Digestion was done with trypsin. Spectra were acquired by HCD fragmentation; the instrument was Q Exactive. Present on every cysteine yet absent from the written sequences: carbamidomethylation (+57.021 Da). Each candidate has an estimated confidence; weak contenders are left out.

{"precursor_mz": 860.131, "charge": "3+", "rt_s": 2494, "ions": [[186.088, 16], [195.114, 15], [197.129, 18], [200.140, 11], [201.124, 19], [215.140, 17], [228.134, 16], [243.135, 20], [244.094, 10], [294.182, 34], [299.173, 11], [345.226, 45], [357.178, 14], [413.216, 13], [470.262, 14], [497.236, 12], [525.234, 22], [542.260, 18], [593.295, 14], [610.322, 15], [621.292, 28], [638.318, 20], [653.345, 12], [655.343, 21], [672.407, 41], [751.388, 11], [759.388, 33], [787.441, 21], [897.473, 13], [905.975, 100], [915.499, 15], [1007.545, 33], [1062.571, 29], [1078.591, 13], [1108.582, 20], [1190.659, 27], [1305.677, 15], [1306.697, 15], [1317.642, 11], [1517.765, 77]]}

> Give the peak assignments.
345.226 = y3 +AVR | 672.407 = y6 +LVD | 787.441 = y7 +D | 915.499 = y8 +Q | 1062.571 = y9 +F | 1190.659 = y10 +K | 1305.677 = y11 +D | 653.345 = y11(2+) | 1517.765 = y13 +PD | 759.388 = y13(2+) | 905.975 = y16(2+) +PPV | 243.135 = b2 +IE | 357.178 = b3 +N | 542.260 = b5 +AN | 655.343 = b6 +L | 897.473 = y8-H2O | 525.234 = b5-NH3 | 638.318 = b6-NH3 | 1108.582 = b20-H2O(2+) | 215.140 = a2 | 186.088 = int NA | 195.114 = int PP | 197.129 = int PV | 200.140 = int NL-CO | 228.134 = int NL | 244.094 = int EN | 294.182 = int PPV | 299.173 = int ANL | 413.216 = int NANL | 621.292 = int PPVPDD

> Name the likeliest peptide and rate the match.
IENANLIPPVPDDKFQDLVDAVR
Assignment confidence: very strong

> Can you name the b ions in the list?
b2, b3, b5 and b6.